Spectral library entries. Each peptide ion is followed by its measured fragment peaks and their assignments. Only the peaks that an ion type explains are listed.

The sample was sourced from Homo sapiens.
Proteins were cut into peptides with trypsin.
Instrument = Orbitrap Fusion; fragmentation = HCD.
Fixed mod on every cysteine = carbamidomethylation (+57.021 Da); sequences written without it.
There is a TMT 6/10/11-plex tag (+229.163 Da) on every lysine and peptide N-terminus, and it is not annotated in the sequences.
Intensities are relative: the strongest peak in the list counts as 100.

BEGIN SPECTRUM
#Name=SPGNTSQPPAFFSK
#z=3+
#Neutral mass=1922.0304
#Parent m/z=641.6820
# Product m/z	Int.	label
120.080	47	imm. F
141.102	14	int(PA-CO)
167.117	6	int(PP-CO)
169.097	28	int(PA)
195.113	9	int(PP)
230.169	100	cleaved tag
266.149	16	int(PPA)
269.124	8	int(PGN)
289.208	6	a1
316.164	12	int(PAF)
317.201	33	b1
376.275	55	y1
413.218	9	int(PPAF)
463.311	46	y2
471.273	20	b3
511.795	57	y7++
557.325	9	a4
585.321	33	b4
610.374	59	y3
658.373	8	a5
686.366	21	b5
745.400	11	a6
755.388	14	y12++
756.380	12	b6-NH3
757.444	35	y4
773.393	23	b6
828.479	28	y5
873.460	16	a7
901.454	32	b7
925.533	40	y6
1022.584	24	y7
END SPECTRUM
Confidence in the match: near certain

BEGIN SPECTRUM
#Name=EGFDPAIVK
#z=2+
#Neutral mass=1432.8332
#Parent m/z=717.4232
# Product m/z	Int.	label
120.081	5	imm. F
141.101	3	int(PA-CO)
169.097	10	int(PA)
230.170	61	cleaved tag
282.180	6	int(PAI)
331.217	10	a1
359.211	17	b1
376.275	45	y1
416.234	12	b2
475.344	26	y2
535.308	11	a3
563.299	11	b3
588.427	10	y3
659.461	5	y4
678.329	100	b4
756.517	71	y5
775.378	3	b5
846.417	17	b6
871.535	5	y6
931.506	6	a7
959.499	13	b7
1058.563	6	b8
1075.623	7	y8
END SPECTRUM
Confidence in the match: near certain

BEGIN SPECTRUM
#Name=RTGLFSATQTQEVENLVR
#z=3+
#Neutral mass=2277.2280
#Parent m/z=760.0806
# Product m/z	Int.	label
120.080	52	imm. F
158.092	14	y1-NH3
175.118	100	y1
212.103	18	int(TQ-H2O)
230.112	41	int(TQ)
230.169	100	cleaved tag
257.161	14	y2-NH3
274.187	17	y2
402.750	16	b5++
437.260	16	b6-H2O++
446.266	47	b6++
481.781	43	b7++
501.313	51	y4
523.302	39	b8-H2O++
527.312	17	b3-NH3
532.306	39	b8++
587.328	25	b9-H2O++
596.336	59	b9++
630.355	49	y5
637.852	19	b10-H2O++
640.396	34	b4-NH3
646.859	17	b10++
657.425	14	b4
710.889	18	b11++
729.423	76	y6
754.410	16	p-NH3+++
775.410	22	b12++
787.463	22	b5-NH3
858.462	88	y7
874.499	18	b6-NH3
891.528	23	b6
934.562	37	a7
945.532	14	b7-NH3
962.561	24	b7
969.497	39	y8-NH3
986.525	59	y8
1045.584	15	b8-H2O
1063.600	21	b8
1087.571	94	y9
1163.663	17	a9
1191.662	14	b9
1198.612	28	y10-NH3
1215.627	26	y10
1316.684	16	y11
END SPECTRUM
Confidence in the match: near certain

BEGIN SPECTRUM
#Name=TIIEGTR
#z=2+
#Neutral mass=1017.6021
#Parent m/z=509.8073
# Product m/z	Int.	label
158.092	54	y1-NH3
159.076	10	int(GT)
175.119	100	y1
199.180	4	int(II-CO)
215.138	5	int(IE-CO)
227.175	4	int(II)
230.170	86	cleaved tag
243.133	4	int(IE)
259.139	18	y2-NH3
276.166	6	y2
303.222	14	a1
316.161	19	y3-NH3
331.217	50	b1
333.187	81	y3
416.305	15	a2
426.292	7	b2-H2O
444.301	80	b2
445.206	11	y4-NH3
462.229	12	y4
500.803	16	p-H2O++
557.385	60	b3
558.287	6	y5-NH3
575.311	22	y5
658.435	9	a4
686.426	57	b4
688.398	26	y6
743.450	35	b5
END SPECTRUM
Confidence in the match: near certain